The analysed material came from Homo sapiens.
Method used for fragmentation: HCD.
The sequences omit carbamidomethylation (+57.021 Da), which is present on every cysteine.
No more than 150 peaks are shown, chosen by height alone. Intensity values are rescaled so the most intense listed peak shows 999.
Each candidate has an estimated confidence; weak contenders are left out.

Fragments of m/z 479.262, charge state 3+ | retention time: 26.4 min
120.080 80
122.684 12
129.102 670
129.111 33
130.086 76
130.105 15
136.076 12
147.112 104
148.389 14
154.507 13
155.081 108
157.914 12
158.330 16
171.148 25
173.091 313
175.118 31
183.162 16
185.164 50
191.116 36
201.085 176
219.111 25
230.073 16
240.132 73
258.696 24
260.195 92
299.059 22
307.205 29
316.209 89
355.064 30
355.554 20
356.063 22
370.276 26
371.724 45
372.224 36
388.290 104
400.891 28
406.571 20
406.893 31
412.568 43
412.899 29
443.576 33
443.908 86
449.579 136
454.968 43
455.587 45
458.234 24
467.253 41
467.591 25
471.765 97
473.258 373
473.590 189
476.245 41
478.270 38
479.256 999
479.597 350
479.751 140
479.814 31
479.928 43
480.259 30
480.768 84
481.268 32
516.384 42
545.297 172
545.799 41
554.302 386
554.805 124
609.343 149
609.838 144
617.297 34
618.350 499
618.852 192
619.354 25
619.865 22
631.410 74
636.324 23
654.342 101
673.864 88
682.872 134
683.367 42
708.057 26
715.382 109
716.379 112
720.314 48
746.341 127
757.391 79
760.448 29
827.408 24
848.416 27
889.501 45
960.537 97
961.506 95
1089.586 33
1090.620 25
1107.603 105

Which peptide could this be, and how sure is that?
1. AEKFAEEDKKLK (almost certain)

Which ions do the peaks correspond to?
120.080 -> immonium F | 129.102 -> y1-H2O | 130.086 -> y1-NH3 | 130.105 -> y1-H2O iso1 | 147.112 -> y1 | 173.091 -> a2 | 191.116 -> int. FA-CO | 201.085 -> b2 | 219.111 -> int. FA | 258.696 -> y4++ | 260.195 -> y2 | 307.205 -> y5-H2O++ | 316.209 -> y5++ | 370.276 -> y3-H2O | 371.724 -> y6-H2O++ | 372.224 -> int. DKK | 388.290 -> y3 | 412.568 -> y10+++ | 412.899 -> y10+++ iso1 | 458.234 -> b4-H2O | 471.765 -> y8-H2O++ | 473.258 -> p-H2O+++ | 473.590 -> p-H2O+++ iso1 | 476.245 -> b4 | 516.384 -> y4 | 545.297 -> y9-H2O++ | 545.799 -> y9-H2O++ iso1 | 554.302 -> y9++ | 554.805 -> y9++ iso1 | 609.343 -> y10-H2O++ | 618.350 -> y10++ | 618.852 -> y10++ iso1 | 619.354 -> y10++ iso2 | 631.410 -> y5 | 673.864 -> y11-H2O++ | 682.872 -> y11++ | 760.448 -> y6 | 889.501 -> y7 | 960.537 -> y8 | 1089.586 -> y9-H2O | 1107.603 -> y9